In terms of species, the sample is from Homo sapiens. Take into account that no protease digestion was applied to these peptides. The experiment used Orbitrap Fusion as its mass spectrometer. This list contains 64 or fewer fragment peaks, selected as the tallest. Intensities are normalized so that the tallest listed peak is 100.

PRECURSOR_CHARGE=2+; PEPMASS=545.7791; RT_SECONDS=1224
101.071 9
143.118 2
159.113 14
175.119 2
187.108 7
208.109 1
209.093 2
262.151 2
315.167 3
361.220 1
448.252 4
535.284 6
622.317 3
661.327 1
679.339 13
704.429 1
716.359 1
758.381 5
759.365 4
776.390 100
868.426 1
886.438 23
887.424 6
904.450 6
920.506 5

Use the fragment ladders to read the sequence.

Given a precursor m/z of 545.7791 and a charge of 2+, the neutral mass equals 1089.544 Da.

Here is the y series, read from the C-terminus and starting from water plus a proton (19.018):
y1 175.119: +156.101 = R
y2 262.151: +87.032 = S
y3 361.220: +99.069 = V
y4 448.252: +87.032 = S
y5 535.284: +87.032 = S
y6 622.317: +87.033 = S
y7 679.339: +57.022 = G
y8 776.390: +97.051 = P
y9 904.450: +128.060 = Q
From the final y ion to the full peptide (MH+): 186.10 = possibly S + V

The b series is read from the N-terminus and starts from a proton (1.007):
b2 187.108: +186.101 = possibly S + V
b3 315.167: +128.059 = Q

That gives [186.101 Da]QPGSSSVSR; these steps do not settle the rest.

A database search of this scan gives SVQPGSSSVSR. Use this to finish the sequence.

186.101 = SV (calculated 186.100)
The whole peptide comes to 1089.541 Da, against 1089.544 measured.

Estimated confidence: secure
Interpreted peaks:
776.390 y8
886.438 y9-H2O
159.113 a2
679.339 y7
101.071 immonium Q
187.108 b2
904.450 y9
887.424 y9-NH3
535.284 y5
758.381 y8-H2O
759.365 y8-NH3
448.252 y4
622.317 y6
315.167 b3
175.119 y1
262.151 y2
361.220 y3
661.327 y7-H2O